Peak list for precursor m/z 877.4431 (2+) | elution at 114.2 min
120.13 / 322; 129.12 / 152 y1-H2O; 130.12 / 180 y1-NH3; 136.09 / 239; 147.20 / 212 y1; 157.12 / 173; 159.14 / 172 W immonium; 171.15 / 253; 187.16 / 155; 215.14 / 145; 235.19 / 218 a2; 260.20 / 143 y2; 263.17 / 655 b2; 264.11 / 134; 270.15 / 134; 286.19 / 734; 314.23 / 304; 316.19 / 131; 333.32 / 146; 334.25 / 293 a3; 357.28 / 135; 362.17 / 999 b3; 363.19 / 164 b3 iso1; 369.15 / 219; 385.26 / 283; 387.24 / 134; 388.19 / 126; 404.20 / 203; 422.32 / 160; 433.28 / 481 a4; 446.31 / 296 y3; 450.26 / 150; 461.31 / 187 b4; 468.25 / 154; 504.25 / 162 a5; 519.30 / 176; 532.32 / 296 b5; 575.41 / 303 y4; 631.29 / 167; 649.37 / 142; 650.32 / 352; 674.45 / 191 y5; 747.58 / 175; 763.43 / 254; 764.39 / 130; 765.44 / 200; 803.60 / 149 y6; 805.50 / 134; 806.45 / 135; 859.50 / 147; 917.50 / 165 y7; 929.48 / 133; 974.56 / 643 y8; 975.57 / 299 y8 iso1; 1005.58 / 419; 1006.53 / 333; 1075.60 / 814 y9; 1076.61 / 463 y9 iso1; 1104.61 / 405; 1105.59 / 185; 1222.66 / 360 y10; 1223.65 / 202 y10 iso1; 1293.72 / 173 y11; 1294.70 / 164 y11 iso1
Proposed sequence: FDVVAFTGNEVEWIK 99%
Modifications: none; Formula: C83H120N18O24; Calculated monoisotopic mass: 1752.8723 Da; Precursor error: -0.4 ppm; Share of listed intensity explained: 52%; Backbone bonds with an ion: 13 of 14; Precursor neutral mass: 1752.872 Da; Order not shown by the fragments: F1-D2

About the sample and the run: Protein cleavage by trypsin. Data were collected with HCD fragmentation on Orbitrap Fusion. Fragment tolerance: 0.5 m/z.